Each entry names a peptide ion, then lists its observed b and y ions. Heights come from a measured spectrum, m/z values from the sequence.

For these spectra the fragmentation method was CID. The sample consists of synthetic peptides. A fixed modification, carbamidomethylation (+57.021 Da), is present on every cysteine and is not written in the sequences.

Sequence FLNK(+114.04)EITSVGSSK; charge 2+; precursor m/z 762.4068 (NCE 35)
234.145 (4%) [y2]
261.160 (8%) [b2]
321.177 (11%) [y3]
375.203 (8%) [b3]
378.198 (44%) [y4]
389.719 (2%) [y8++]
430.237 (3%) [b6++]
454.240 (2%) [y9++]
477.267 (21%) [y5]
480.761 (3%) [b7++]
524.277 (2%) [b8++]
564.299 (55%) [y6]
573.811 (5%) [b9++]
575.309 (17%) [y10++]
602.322 (3%) [b10++]
617.341 (26%) [b4]
632.331 (100%) [y11++]
645.838 (4%) [b11++]
665.346 (92%) [y7]
688.873 (11%) [y12++]
689.354 (8%) [b12++]
746.383 (31%) [b5]
778.430 (52%) [y8]
859.467 (42%) [b6]
907.473 (64%) [y9]
960.515 (27%) [b7]
1047.547 (10%) [b8]
1146.615 (37%) [b9]
1149.611 (25%) [y10]
1203.637 (8%) [b10]
1263.654 (19%) [y11]
1290.669 (7%) [b11]
1376.738 (7%) [y12]
1377.701 (8%) [b12]

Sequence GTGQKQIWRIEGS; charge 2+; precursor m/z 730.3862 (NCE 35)
344.156 (5%) [b4]
357.201 (1%) [b7++]
405.198 (2%) [y4]
472.251 (7%) [b5]
528.291 (22%) [b9++]
558.812 (11%) [y9++]
561.299 (38%) [y5]
584.833 (30%) [b10++]
600.310 (17%) [b6]
622.841 (5%) [y10++]
649.354 (100%) [b11++]
651.352 (19%) [y11++]
677.865 (24%) [b12++]
701.875 (8%) [y12++]
713.394 (32%) [b7]
747.378 (58%) [y6]
860.462 (46%) [y7]
899.473 (20%) [b8]
988.521 (67%) [y8]
1055.574 (12%) [b9]
1116.616 (18%) [y9]
1168.659 (5%) [b10]
1244.675 (3%) [y10]
1301.696 (2%) [y11]

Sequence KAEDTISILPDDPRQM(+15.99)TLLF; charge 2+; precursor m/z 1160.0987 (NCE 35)
444.209 (2%) [b4]
640.337 (2%) [y5]
658.341 (4%) [b6]
745.373 (2%) [b7]
840.434 (4%) [b15++]
858.457 (13%) [b8]
971.541 (28%) [b9]
1021.550 (100%) [y8]
1068.594 (3%) [b10]
1077.559 (14%) [b19++]
1136.577 (4%) [y9]
1183.620 (7%) [b11]
1298.647 (67%) [b12]
1348.657 (26%) [y11]
1461.741 (12%) [y12]
1574.825 (2%) [y13]
1661.857 (5%) [y14]
1875.988 (3%) [y16]

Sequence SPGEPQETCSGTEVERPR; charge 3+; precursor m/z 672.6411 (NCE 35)
242.114 (2%) [b3]
371.156 (8%) [b4]
596.267 (2%) [b6]
646.307 (4%) [y11++]
710.828 (3%) [y12++]
774.857 (1%) [y13++]
823.384 (100%) [y14++]
887.905 (4%) [y15++]
916.416 (17%) [y16++]

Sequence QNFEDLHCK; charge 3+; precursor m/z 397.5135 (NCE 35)
222.605 (6%) [y3++]
279.147 (100%) [y4++]
307.143 (6%) [y2]
336.660 (39%) [y5++]
401.182 (6%) [y6++]
444.202 (11%) [y3]
474.716 (61%) [y7++]
522.714 (11%) [b8++]
531.737 (11%) [y8++]
557.286 (28%) [y4]
634.247 (17%) [b5]

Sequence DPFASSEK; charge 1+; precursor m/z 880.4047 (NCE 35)
360.155 (1%) [b3]
363.187 (2%) [y3]
431.193 (2%) [b4]
450.219 (4%) [y4]
518.225 (2%) [b5]
521.257 (5%) [y5]
668.325 (6%) [y6]
734.299 (4%) [b7]
765.378 (100%) [y7]

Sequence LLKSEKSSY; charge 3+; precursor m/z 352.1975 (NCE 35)
182.081 (4%) [y1]
227.175 (4%) [b2]
242.624 (2%) [y4++]
414.709 (38%) [y7++]
437.256 (4%) [b8++]
471.251 (100%) [y8++]
484.240 (1%) [y4]
700.315 (5%) [y6]

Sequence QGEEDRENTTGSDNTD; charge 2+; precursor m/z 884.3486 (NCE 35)
349.135 (28%) [y3]
444.173 (10%) [b4]
479.697 (7%) [b8++]
608.216 (44%) [y6]
609.255 (7%) [b11++]
662.766 (5%) [y12++]
709.263 (84%) [y7]
710.285 (47%) [b13++]
767.306 (41%) [b14++]
791.809 (35%) [y14++]
810.311 (100%) [y8]
817.830 (66%) [b15++]
844.343 (17%) [b7]
924.354 (17%) [y9]
958.386 (15%) [b8]
1059.434 (34%) [b9]
1160.481 (48%) [b10]
1209.498 (5%) [y11]
1217.503 (29%) [b11]
1304.535 (9%) [b12]
1324.525 (26%) [y12]
1419.562 (47%) [b13]
1453.567 (6%) [y13]

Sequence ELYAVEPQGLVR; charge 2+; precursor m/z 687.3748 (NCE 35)
243.134 (3%) [b2]
274.187 (4%) [y2]
335.206 (1%) [y6++]
387.271 (1%) [y3]
399.727 (1%) [y7++]
406.197 (5%) [b3]
444.293 (4%) [y4]
449.261 (3%) [y8++]
477.234 (12%) [b4]
484.780 (2%) [y9++]
566.311 (16%) [y10++]
572.352 (3%) [y5]
576.303 (27%) [b5]
622.854 (3%) [y11++]
669.404 (97%) [y6]
705.345 (18%) [b6]
798.447 (100%) [y7]
897.515 (36%) [y8]
930.457 (3%) [b8]
968.552 (20%) [y9]
1100.562 (3%) [b10]
1131.616 (6%) [y10]
1199.631 (4%) [b11]

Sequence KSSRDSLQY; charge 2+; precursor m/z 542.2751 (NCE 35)
182.081 (7%) [y1]
310.140 (11%) [y2]
387.709 (13%) [b7++]
434.712 (6%) [y7++]
451.738 (100%) [b8++]
459.267 (4%) [b4]
478.228 (1%) [y8++]
510.256 (8%) [y4]
574.294 (19%) [b5]
625.283 (2%) [y5]
661.326 (3%) [b6]
774.410 (37%) [b7]
868.416 (9%) [y7]
902.469 (9%) [b8]
955.448 (42%) [y8]

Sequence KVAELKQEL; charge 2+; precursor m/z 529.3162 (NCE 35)
228.171 (10%) [b2]
259.153 (1%) [y4++]
261.145 (3%) [y2]
271.171 (2%) [b5++]
299.208 (7%) [b3]
389.203 (10%) [y3]
399.248 (5%) [b7++]
428.250 (19%) [b4]
463.769 (54%) [b8++]
465.269 (1%) [y8++]
517.298 (27%) [y4]
541.334 (32%) [b5]
630.382 (38%) [y5]
669.429 (42%) [b6]
759.425 (15%) [y6]
797.488 (21%) [b7]
830.462 (100%) [y7]
926.531 (3%) [b8]
929.530 (55%) [y8]

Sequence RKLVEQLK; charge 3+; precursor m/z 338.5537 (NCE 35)
130.602 (32%) [y2++]
143.105 (6%) [b2++]
147.113 (40%) [y1]
194.631 (2%) [y3++]
199.647 (23%) [b3++]
249.182 (33%) [b4++]
259.153 (2%) [y4++]
260.197 (20%) [y2]
285.203 (50%) [b2]
308.687 (27%) [y5++]
313.703 (13%) [b5++]
365.229 (13%) [y6++]
377.732 (28%) [b6++]
388.255 (22%) [y3]
398.287 (43%) [b3]
429.276 (15%) [y7++]
434.274 (70%) [b7++]
497.356 (14%) [b4]
517.298 (100%) [y4]
616.366 (31%) [y5]
626.398 (9%) [b5]
729.451 (4%) [y6]
754.457 (5%) [b6]

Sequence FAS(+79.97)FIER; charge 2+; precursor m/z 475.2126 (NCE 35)
175.119 (38%) [y1]
219.113 (84%) [b2]
304.162 (39%) [y2]
366.160 (3%) [y5++]
386.111 (37%) [b3]
401.678 (8%) [y6++]
417.246 (89%) [y3]
533.180 (12%) [b4]
564.314 (42%) [y4]
646.264 (7%) [b5]
731.312 (100%) [y5]
775.306 (8%) [b6]
802.349 (26%) [y6]